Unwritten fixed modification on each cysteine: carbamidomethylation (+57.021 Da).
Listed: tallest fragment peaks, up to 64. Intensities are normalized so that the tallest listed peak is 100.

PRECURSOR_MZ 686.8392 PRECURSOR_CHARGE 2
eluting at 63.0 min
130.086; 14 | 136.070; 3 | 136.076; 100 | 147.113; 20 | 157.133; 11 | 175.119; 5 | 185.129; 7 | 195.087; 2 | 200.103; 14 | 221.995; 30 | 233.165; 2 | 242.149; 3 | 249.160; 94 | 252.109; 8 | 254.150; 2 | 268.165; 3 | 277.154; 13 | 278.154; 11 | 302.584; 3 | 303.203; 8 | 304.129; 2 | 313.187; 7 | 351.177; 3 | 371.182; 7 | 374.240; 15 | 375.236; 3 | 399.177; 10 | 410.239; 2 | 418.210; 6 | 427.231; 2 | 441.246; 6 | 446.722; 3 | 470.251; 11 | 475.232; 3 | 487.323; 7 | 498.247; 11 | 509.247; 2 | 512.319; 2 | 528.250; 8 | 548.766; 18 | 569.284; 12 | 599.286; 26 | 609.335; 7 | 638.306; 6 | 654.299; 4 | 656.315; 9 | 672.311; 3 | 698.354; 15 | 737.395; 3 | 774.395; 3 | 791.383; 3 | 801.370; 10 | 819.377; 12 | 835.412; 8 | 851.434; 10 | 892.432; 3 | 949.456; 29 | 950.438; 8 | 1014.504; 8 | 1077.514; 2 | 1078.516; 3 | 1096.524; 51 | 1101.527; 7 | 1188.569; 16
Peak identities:
136.076 Imm-Y
249.160 a2
1096.524 y10
949.456 y9
599.286 y5
147.113 y1
548.766 y10++
698.354 y6
130.086 y1-NH3
277.154 b2
278.154 y2
399.177 internal FGGH
835.412 y7
528.250 y4
252.109 internal GGH
418.210 y7++
774.395 b7
475.232 y9++
446.722 y8++
892.432 y8
1078.516 y10-H2O
351.177 internal GGHV
1077.514 b10-H2O
195.087 internal GH
Possible peptides:
#1 YIFGGHVASYMK	50%
#2 YLFGGHVASYMK	50%
I/L variants: identical fragment masses.

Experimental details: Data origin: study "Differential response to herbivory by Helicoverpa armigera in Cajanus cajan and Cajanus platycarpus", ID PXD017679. Material from Cajanus cajan was analysed. Experimental condition: material: leaf. Proteolysis was carried out with trypsin. Instrument used: Q Exactive HF.